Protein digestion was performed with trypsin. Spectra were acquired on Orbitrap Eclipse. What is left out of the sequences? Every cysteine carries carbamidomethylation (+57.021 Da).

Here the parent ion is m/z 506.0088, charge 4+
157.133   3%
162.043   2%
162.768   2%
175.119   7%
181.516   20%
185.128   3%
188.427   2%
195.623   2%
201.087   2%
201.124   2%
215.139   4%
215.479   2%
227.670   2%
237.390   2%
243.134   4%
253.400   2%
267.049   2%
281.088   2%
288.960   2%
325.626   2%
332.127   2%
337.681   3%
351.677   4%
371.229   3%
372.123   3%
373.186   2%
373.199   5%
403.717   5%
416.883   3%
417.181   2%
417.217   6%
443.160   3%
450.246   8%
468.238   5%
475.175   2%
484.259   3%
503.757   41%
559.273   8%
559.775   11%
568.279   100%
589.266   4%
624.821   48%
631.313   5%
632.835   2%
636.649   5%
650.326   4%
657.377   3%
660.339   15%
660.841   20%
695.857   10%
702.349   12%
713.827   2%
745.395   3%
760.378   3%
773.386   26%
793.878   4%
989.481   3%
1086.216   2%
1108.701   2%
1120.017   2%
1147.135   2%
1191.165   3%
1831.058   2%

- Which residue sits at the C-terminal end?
  The residue is arginine (R).

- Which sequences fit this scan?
  LKEMEAALEAERAEFQR
Confidence: 0.98

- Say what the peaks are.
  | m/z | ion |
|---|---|
| 157.133 | int AL-CO |
| 175.119 | y1 |
| 185.128 | int AL |
| 201.087 | int EA |
| 215.139 | int LE-CO |
| 243.134 | int LE |
| 332.127 | int MEA |
| 351.677 | b6^2 |
| 371.229 | b3 |
| 403.717 | y6^2 |
| 416.883 | y10^3 |
| 450.246 | y3 |
| 468.238 | y7^2 |
| 484.259 | b4-H2O |
| 503.757 | y8^2 |
| 559.273 | y9-H2O^2 |
| 559.775 | y9-H2O^2 isotope |
| 568.279 | y9^2 |
| 624.821 | y10^2 |
| 631.313 | b5 |
| 636.649 | y16^3 |
| 650.326 | y5 |
| 660.339 | y11^2 |
| 660.841 | y11^2 isotope |
| 695.857 | y12^2 |
| 702.349 | b6 |
| 745.395 | a7 |
| 760.378 | y13^2 |
| 773.386 | b7 |
| 989.481 | y8-NH3 |